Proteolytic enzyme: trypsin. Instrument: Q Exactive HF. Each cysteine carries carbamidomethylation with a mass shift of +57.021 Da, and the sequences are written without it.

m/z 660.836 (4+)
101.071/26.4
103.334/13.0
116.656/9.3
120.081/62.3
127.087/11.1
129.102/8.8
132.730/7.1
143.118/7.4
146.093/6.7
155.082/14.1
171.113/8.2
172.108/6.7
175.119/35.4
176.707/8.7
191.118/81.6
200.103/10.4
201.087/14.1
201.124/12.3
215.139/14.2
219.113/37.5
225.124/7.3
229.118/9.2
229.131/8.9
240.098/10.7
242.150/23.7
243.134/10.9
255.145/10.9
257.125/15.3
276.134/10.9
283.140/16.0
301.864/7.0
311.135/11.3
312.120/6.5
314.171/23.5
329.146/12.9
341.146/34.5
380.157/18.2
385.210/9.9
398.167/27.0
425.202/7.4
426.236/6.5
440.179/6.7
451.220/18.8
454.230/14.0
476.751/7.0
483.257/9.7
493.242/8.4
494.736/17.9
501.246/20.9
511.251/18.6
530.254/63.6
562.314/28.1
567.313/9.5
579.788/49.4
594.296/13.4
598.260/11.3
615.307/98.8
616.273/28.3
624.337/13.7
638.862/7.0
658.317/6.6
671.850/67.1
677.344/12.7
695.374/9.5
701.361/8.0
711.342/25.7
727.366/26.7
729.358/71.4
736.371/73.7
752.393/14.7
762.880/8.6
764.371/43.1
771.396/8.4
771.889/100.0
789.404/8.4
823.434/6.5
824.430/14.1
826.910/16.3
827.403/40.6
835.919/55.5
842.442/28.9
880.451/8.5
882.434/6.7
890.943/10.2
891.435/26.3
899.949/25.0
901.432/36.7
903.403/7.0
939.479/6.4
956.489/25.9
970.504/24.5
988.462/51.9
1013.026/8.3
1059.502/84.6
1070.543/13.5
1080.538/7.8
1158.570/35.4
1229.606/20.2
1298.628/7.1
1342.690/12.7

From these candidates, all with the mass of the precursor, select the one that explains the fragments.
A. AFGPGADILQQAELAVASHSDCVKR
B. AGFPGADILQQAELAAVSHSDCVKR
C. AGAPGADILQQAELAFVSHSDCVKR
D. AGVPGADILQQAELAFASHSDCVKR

AFGPGADILQQAELAVASHSDCVKR, candidate A.

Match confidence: near certain
Peak labels: y14++ at 771.889 | y11++ at 615.307 | y9 at 1059.502 | a2 at 191.118 | y13++ at 736.371 | b8 at 729.358 | y12++ at 671.850 | y9++ at 530.254 | immonium F at 120.081 | y15++ at 835.919 | y8 at 988.462 | y10++ at 579.788 | y6 at 764.371 | y15-NH3++ at 827.403 | b2 at 219.113 | y7 at 901.432 | y1 at 175.119 | y10 at 1158.570 | internal PGAD at 341.146 | b9 at 842.442 | b7 at 616.273 | y4 at 562.314 | y13-H2O++ at 727.366 | immonium Q at 101.071 | y16-NH3++ at 891.435 | y17++ at 956.489 | b8-H2O at 711.342 | y16++ at 899.949 | b10 at 970.504 | internal LQ at 242.150 | internal AEL at 314.171 | b6 at 501.246 | y11 at 1229.606 | y7++ at 451.220 | y8++ at 494.736 | y15-H2O++ at 826.910 | internal GPGA at 283.140 | internal QQ at 257.125 | internal EL-CO at 215.139 | b9-H2O at 824.430 | internal GP at 155.082 | internal AE at 201.087 | internal PGADI at 454.230 | y19++ at 1070.543 | internal QAE at 329.146 | y5 at 677.344 | y12 at 1342.690 | internal DI-CO at 201.124 | internal QAE-H2O at 311.135 | b7-H2O at 598.260 | internal GP-CO at 127.087 | internal EL at 243.134 | b3 at 276.134 | internal QA at 200.103 | y16-H2O++ at 890.943 | internal AELA at 385.210 | internal PGADIL at 567.313 | internal DI at 229.118 | internal QQ-CO at 229.131 | y14-H2O++ at 762.880 | y18++ at 1013.026 | internal AV at 171.113 | a8 at 701.361 | b11-H2O at 1080.538 | internal AV-CO at 143.118 | internal EL-H2O at 225.124 | b13 at 1298.628 | internal QA-CO at 172.108